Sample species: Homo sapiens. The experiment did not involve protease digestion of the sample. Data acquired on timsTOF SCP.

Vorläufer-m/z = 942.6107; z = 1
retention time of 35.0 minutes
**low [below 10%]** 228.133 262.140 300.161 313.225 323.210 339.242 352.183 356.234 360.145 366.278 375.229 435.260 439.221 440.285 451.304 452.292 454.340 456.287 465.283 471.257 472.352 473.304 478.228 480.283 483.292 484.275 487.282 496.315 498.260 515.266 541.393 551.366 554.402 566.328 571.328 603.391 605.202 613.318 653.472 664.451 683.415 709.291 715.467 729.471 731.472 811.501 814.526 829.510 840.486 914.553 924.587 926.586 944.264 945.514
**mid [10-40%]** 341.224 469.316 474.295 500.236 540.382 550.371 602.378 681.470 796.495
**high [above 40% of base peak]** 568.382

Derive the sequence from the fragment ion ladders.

The precursor m/z of 942.6107 at charge 1+ translates to a neutral mass of 941.603 Da.

With water plus a proton (19.018) as the starting point, the y ladder from the C-terminus reads:
y2 262.140: +243.122 = a gap consistent with D + K, or R + S
y3 375.229: +113.089 = L/I
y4 474.295: +99.066 = V
y5 602.378: +128.083 = K
y6 715.467: +113.089 = L/I
y7 829.510: +114.043 = N
Step from the final y ion to the whole peptide (MH+): 113.10 = L/I

The b-ion series, read from the N-terminus, with a start of 1.007 (one proton):
b2 228.133: +227.126 = a gap consistent with A + R, or L/I + N, or Q + V
b3 341.224: +113.091 = L/I
b4 469.316: +128.092 = K
b5 568.382: +99.066 = V
b6 681.470: +113.088 = L/I
b7 796.495: +115.025 = D
Taking water and the last b ion from MH+ leaves 128.11 = K

LNLKVIDK is the matched peptide, and its calculated mass is 941.591 Da. The ladders do not distinguish L from I.

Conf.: confident, 99%
Fragment annotation:
m/z 228.133: b2
m/z 262.140: y2
m/z 313.225: a3
m/z 341.224: b3
m/z 356.234: internal NLK
m/z 375.229: y3
m/z 451.304: b4-H2O
m/z 452.292: b4-NH3
m/z 454.340: internal LKVI
m/z 456.287: y4-H2O
m/z 469.316: b4
m/z 474.295: y4
m/z 540.382: a5
m/z 541.393: a5 M+1
m/z 550.371: b5-H2O
m/z 551.366: b5-NH3
m/z 568.382: b5
m/z 602.378: y5
m/z 603.391: y5 M+1
m/z 653.472: a6
m/z 664.451: b6-NH3
m/z 681.470: b6
m/z 715.467: y6
m/z 796.495: b7
m/z 811.501: y7-H2O
m/z 829.510: y7
m/z 924.587: prec-H2O